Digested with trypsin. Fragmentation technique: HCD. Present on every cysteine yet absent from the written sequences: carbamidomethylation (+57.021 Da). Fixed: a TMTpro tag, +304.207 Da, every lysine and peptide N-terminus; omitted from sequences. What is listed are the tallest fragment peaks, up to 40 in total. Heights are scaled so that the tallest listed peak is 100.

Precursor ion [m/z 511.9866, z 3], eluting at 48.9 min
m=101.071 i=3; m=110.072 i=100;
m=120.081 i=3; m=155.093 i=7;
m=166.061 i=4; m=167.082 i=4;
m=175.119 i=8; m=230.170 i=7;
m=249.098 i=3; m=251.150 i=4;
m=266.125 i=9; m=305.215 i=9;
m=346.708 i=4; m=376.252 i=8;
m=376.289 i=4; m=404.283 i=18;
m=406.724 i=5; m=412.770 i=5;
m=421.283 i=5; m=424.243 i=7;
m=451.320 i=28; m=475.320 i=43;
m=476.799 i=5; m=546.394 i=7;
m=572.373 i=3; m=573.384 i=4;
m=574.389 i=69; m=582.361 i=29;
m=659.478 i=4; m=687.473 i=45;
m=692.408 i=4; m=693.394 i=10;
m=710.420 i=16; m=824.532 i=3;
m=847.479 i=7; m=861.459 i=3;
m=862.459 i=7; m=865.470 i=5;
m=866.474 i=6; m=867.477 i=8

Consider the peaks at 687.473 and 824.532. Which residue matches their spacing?
Subtraction gives 137.059, which matches the residue mass of histidine (H) (137.059).

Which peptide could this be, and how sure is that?
* VAVIHQMK 0.99

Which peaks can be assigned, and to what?
101.071 → Imm-Q
110.072 → Imm-H
251.150 → internal IH
266.125 → internal HQ
305.215 → tag ion
376.289 → a1+
404.283 → b1+
412.770 → b5++
424.243 → y4++
451.320 → y1+
475.320 → b2+
476.799 → b6++
546.394 → a3+
574.389 → b3+
582.361 → y2+
659.478 → a4+
687.473 → b4+
692.408 → y3-H2O+
693.394 → y3-NH3+
710.420 → y3+
824.532 → b5+
847.479 → y4+

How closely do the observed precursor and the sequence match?
+1.4 ppm, based on a calculated m/z of 511.9859.

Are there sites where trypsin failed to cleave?
No missed sites.